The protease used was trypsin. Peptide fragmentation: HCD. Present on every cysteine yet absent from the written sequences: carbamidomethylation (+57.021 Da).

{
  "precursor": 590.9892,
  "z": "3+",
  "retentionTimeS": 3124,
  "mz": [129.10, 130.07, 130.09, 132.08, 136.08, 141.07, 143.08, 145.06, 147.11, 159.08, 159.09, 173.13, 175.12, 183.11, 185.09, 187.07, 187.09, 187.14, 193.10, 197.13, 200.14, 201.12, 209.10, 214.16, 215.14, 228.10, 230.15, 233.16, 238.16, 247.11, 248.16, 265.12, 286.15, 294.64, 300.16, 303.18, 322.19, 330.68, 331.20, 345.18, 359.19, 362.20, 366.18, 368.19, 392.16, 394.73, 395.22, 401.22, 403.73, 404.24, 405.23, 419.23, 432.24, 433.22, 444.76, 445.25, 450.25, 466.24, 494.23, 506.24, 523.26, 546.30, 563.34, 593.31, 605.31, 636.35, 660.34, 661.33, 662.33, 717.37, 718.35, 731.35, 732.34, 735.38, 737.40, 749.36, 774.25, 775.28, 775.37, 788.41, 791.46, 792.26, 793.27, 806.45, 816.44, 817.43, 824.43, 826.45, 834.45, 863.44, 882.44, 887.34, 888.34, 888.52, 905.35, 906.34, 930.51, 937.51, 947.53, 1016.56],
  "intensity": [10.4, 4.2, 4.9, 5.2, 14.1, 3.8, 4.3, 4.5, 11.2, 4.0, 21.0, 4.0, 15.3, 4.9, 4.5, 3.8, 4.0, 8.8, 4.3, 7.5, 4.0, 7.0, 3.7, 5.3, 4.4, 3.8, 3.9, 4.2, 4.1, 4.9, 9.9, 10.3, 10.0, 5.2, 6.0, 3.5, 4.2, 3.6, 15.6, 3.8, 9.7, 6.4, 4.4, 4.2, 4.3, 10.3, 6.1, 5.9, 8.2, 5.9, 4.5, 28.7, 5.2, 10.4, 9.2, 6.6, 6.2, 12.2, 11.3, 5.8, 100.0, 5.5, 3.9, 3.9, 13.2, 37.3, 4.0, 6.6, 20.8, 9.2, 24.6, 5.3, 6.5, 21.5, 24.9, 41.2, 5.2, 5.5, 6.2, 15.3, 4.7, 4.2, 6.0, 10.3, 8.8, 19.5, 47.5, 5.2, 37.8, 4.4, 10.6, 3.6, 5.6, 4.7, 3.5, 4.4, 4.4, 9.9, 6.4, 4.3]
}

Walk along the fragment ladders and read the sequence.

Precursor neutral mass is 1769.946 Da (m/z 590.9892, charge state 3+).

From a start of water plus a proton (19.018), the y ions read from the C-terminal end:
y1 175.12: +156.10 = R
y2 303.18: +128.06 = Q
y3 466.24: +163.06 = Y
y4 523.26: +57.02 = G
y5 636.35: +113.09 = L/I
y6 737.40: +101.05 = T
y7 824.43: +87.03 = S
y8 937.51: +113.08 = L/I
Subtracting the last y ion from MH+: 833.44 = an unresolved gap

b ladder (N-terminus first), start = proton (1.007):
b? 450.25: +449.24 = an unresolved gap
b? 563.34: +113.09 = L/I
b? 735.38: +172.04 = a gap (could be D + G, in either order)
b? 834.45: +99.07 = V
b? 947.53: +113.08 = L/I

These steps get as far as <449.24>L<172.04>VLSTLGYQR, leaving the gaps open. Mass does not tell L from I, so L stands for either.

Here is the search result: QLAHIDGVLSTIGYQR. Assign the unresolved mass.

449.24 Da is QLAH, whose residues add up to 449.239.
172.04 Da is DG, whose residues add up to 172.048.
The peptide's calculated mass is 1769.942 Da.

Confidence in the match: 0.99
Peak assignments: 136.08 (Imm-Y); 173.13 (internal LS-CO); 175.12 (y1+); 183.11 (internal LS-H2O); 187.14 (internal TI-CO); 197.13 (internal TI-H2O); 201.12 (internal LS); 209.10 (internal AH); 214.16 (a2+); 215.14 (internal TI); 286.15 (y2-NH3+); 303.18 (y2+); 322.19 (internal LAH); 330.68 (b6-H2O++); 359.19 (b7-H2O++); 366.18 (internal HID); 368.19 (b7++); 432.24 (b4-H2O+); 433.22 (b4-NH3+); 450.25 (b4+); 466.24 (y3+); 506.24 (y4-NH3+); 523.26 (y4+); 546.30 (b5-NH3+); 563.34 (b5+); 636.35 (y5+); 660.34 (b6-H2O+); 661.33 (b6-NH3+); 717.37 (b7-H2O+); 718.35 (b7-NH3+); 735.38 (b7+); 737.40 (y6+); 806.45 (a8+); 816.44 (b8-H2O+); 817.43 (b8-NH3+); 824.43 (y7+); 834.45 (b8+); 930.51 (b9-NH3+); 937.51 (y8+); 947.53 (b9+); 1016.56 (b10-H2O+)